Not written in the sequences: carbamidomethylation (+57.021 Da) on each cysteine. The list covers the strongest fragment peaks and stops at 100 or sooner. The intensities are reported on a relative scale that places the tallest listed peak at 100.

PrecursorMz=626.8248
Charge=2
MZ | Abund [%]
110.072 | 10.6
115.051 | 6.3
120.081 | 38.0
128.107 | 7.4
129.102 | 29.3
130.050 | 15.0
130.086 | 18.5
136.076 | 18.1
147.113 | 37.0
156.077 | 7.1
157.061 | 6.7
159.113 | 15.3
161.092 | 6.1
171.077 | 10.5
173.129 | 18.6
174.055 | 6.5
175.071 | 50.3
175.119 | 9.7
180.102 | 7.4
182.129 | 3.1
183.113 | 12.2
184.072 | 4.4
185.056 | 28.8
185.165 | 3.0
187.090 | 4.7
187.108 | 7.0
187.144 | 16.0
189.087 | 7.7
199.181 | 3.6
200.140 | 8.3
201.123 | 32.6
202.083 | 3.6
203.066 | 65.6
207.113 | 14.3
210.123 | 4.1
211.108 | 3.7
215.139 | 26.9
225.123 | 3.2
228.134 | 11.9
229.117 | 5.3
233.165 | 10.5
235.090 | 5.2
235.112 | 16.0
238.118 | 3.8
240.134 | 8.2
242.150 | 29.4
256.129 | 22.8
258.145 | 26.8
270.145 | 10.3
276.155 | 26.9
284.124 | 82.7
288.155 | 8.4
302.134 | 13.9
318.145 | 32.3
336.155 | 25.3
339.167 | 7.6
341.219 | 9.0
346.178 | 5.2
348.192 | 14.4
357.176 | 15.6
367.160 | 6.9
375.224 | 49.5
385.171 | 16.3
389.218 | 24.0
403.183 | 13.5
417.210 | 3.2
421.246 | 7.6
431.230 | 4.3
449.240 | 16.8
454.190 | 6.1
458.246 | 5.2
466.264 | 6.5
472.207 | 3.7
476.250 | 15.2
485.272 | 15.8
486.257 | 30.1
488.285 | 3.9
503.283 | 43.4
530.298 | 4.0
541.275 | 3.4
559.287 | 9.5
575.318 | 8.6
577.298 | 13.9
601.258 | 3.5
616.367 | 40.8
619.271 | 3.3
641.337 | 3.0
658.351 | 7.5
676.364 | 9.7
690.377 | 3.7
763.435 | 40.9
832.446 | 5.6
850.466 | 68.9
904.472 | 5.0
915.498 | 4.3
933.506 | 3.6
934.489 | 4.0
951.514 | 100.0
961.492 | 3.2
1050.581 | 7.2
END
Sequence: DSVTSFIQVEK
Confidence in the match: 99%
Calculated mass: 1251.6347 Da
Precursor error: +0.3 ppm
Share of listed intensity explained: 76%
Bond coverage: 9 of 10
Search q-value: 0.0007
Order not shown by the fragments: D1-S2
Fragment assignments:
m/z 147.113: y(1)+
m/z 276.155: y(2)+
m/z 375.224: y(3)+
m/z 503.283: y(4)+
m/z 616.367: y(5)+
m/z 763.435: y(6)+
m/z 850.466: y(7)+
m/z 951.514: y(8)+
m/z 1050.581: y(9)+
m/z 203.066: b(2)+
m/z 302.134: b(3)+
m/z 403.183: b(4)+
m/z 129.102: y(1)-H2O+
m/z 130.086: y(1)-NH3+
m/z 258.145: y(2)-H2O+
m/z 485.272: y(4)-H2O+
m/z 486.257: y(4)-NH3+
m/z 933.506: y(8)-H2O+
m/z 934.489: y(8)-NH3+
m/z 185.056: b(2)-H2O+
m/z 284.124: b(3)-H2O+
m/z 385.171: b(4)-H2O+
m/z 472.207: b(5)-H2O+
m/z 619.271: b(6)-H2O+
m/z 175.071: a(2)+
m/z 159.113: int(SV-CO)
m/z 161.092: int(TS-CO)
m/z 171.077: int(TS-H2O)
m/z 173.129: int(VT-CO)
m/z 183.113: int(VT-H2O)
m/z 187.108: int(SV)
m/z 189.087: int(TS)
m/z 200.140: int(QV-CO)
m/z 201.123: int(VT)
m/z 211.108: int(VE-H2O)
m/z 228.134: int(QV)
m/z 229.117: int(VE)
m/z 242.150: int(IQ)
m/z 270.145: int(SVT-H2O)
m/z 288.155: int(SVT)
m/z 318.145: int(TSF-H2O)
m/z 336.155: int(TSF)
m/z 339.167: int(QVE-H2O)
m/z 341.219: int(IQV)
m/z 348.192: int(SFI)
m/z 357.176: int(QVE)
m/z 389.218: int(FIQ)
m/z 449.240: int(TSFI)
m/z 476.250: int(SFIQ)
m/z 488.285: int(FIQV)
m/z 120.081: F immonium

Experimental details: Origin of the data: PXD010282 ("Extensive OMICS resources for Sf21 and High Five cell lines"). Organisms in this study: Spodoptera frugiperda and Trichoplusia ni. Sample conditions: strain: Sf21; material: cells; extract: tryptic peptides, high pH reversed-phase prefractionated; method: MaxQuant Andromeda peak list, HCD FTMS. The proteins underwent trypsin digestion. Fragments with a clear isotope pattern were recalculated as singly charged ions.